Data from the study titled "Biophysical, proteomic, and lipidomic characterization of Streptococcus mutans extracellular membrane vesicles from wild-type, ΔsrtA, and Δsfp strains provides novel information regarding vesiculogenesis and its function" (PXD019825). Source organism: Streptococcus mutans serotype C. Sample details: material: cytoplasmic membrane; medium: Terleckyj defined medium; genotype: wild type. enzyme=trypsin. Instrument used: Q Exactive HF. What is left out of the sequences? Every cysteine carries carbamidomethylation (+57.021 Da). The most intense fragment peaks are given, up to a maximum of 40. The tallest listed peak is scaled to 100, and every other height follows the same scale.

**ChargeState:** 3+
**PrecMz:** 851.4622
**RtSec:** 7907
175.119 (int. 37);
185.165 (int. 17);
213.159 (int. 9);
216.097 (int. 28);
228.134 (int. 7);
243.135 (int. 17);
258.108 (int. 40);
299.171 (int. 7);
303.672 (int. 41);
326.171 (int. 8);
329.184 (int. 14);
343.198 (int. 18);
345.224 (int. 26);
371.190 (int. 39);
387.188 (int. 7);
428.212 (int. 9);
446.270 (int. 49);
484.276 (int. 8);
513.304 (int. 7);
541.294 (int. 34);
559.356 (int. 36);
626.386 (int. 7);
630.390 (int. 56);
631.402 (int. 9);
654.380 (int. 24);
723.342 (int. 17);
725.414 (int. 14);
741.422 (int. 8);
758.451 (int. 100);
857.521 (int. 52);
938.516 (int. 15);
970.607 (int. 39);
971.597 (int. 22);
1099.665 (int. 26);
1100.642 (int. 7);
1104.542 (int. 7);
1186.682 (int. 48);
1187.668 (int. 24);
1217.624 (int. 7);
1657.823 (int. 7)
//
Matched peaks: y1 at 175.119, int LV-CO at 185.165, int LV at 213.159, int QS at 216.097, int VQ at 228.134, int EI at 243.135, b3 at 258.108, int VQA at 299.171, a4 at 343.198, y3 at 345.224, b4 at 371.190, y4 at 446.270, b5 at 484.276, a6 at 513.304, b6 at 541.294, y5 at 559.356, a7 at 626.386, y6 at 630.390, b7 at 654.380, b8 at 725.414, y7-NH3 at 741.422, y7 at 758.451, y8 at 857.521, y9 at 970.607, y11 at 1186.682, y16 at 1657.823
Match: AGEIIGIAGIDGNGQSELVQAITGLR
Confidence in the match: 99%
PTMs: none | Matched intensity: 78% | Cleavages seen: 16 of 25 | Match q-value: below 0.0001 | Species: Streptococcus mutans